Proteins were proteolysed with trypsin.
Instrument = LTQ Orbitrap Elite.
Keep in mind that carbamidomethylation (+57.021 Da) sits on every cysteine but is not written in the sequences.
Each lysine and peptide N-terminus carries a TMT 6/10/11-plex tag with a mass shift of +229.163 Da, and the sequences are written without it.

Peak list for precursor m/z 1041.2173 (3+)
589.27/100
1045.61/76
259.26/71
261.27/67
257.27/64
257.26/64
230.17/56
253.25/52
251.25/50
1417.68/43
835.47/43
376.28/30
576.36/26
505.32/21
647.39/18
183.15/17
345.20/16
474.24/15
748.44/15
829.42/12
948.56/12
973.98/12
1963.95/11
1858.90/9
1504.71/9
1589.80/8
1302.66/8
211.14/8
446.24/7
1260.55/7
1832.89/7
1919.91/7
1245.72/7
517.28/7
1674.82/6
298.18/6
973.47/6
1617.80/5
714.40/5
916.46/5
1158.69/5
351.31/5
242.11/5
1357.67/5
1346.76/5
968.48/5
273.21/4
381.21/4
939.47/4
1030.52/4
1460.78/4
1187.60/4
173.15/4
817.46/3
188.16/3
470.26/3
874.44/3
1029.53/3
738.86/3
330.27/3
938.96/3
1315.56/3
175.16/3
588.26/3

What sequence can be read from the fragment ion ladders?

The precursor sits at m/z 1041.2173 with charge 3+, so the neutral mass is 3120.630 Da.

y series | from C-terminus | start H2O + H+ (19.018):
y1 376.28: +357.26 = K(+229.16)
y2 505.32: +129.04 = E
y3 576.36: +71.04 = A
y4 647.39: +71.03 = A
y5 748.44: +101.05 = T
y6 835.47: +87.03 = S
y7 948.56: +113.09 = L/I
y8 1045.61: +97.05 = P
y9 1158.69: +113.08 = L/I
y10 1245.72: +87.03 = S
y11 1346.76: +101.04 = T
Last y ion to whole peptide (MH+): 1774.88 = an open gap

b series, reading in from the N-terminus, initial value a proton (1.007):
b1 345.20: +344.19 = D with the terminal +229.16
b2 474.24: +129.04 = E
b3 589.27: +115.03 = D
b? 1302.66: +713.39 = an open gap
b? 1417.68: +115.02 = D
b? 1504.71: +87.03 = S
b? 1617.80: +113.09 = L/I
b? 1674.82: +57.02 = G
b? 1963.95: +289.13 = an open gap

Joining the ladders at b 1674.82 and y 1346.76: 101.06 = T

What the steps support is DED<gap 713.39>DSLGTTSLPLSTAAEK; they leave the rest open. Any L could be I.

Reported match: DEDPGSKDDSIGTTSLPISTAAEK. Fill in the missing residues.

Gap 713.39 -> PGSK[+229.1629]D (713.391)
Its calculated mass is 3120.628 Da, and the precursor gives 3120.630.

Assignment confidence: 99%
Fragment annotation: int LP-CO at 183.15; int LP at 211.14; cleaved tag at 230.17; int PGS at 242.11; int SLP at 298.18; b1 at 345.20; y1 at 376.28; a2 at 446.24; int PISTA at 470.26; b2 at 474.24; y2 at 505.32; y3 at 576.36; b3 at 589.27; y4 at 647.39; int PGSKD at 714.40; y5 at 748.44; y6-H2O at 817.46; int PGSKDD at 829.42; y6 at 835.47; b14++ at 938.96; y7 at 948.56; b15-H2O++ at 973.47; b15-H2O++ isotope at 973.98; y8 at 1045.61; y9 at 1158.69; b19++ at 1187.60; y10 at 1245.72; b8 at 1302.66; y11 at 1346.76; b9 at 1417.68; b10 at 1504.71; a11 at 1589.80; b11 at 1617.80; b12 at 1674.82; b14-H2O at 1858.90; b15 at 1963.95